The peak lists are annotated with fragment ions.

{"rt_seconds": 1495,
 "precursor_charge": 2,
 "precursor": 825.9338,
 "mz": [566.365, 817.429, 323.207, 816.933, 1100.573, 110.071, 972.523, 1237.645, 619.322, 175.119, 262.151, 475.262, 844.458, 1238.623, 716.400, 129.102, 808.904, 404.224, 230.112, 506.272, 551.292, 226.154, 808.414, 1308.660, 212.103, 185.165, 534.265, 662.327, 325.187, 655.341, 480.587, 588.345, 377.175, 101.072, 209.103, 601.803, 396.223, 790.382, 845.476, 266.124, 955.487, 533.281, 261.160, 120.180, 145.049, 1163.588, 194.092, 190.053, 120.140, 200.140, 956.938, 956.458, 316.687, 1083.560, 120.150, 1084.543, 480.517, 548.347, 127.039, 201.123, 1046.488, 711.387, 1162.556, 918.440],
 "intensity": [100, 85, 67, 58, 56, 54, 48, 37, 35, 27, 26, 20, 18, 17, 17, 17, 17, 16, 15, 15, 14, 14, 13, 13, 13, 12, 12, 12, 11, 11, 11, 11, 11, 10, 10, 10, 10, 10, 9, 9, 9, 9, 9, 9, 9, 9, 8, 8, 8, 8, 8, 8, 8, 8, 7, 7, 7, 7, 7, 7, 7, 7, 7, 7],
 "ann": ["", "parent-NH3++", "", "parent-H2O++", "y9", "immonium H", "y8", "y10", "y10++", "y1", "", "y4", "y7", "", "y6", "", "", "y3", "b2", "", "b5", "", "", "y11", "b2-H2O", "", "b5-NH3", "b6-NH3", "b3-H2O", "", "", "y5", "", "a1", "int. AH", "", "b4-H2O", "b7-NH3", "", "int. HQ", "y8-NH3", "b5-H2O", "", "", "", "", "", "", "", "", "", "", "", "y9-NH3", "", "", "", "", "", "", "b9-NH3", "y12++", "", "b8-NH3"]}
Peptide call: QTLAHQQQQLATQR - 99%
Modifications: none
Theoretical neutral mass: 1649.8598 Da
Error: -4.1 ppm
Intensity explained: 58%
Bond coverage: 11 of 13
Taxon: Drosophila melanogaster
Order not fixed by the main ion series: Q1-T2, T12-Q13

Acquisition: The sample under study is from Drosophila melanogaster. Protein digestion was performed with trypsin. Note that the data were acquired on Q Exactive with HCD fragmentation.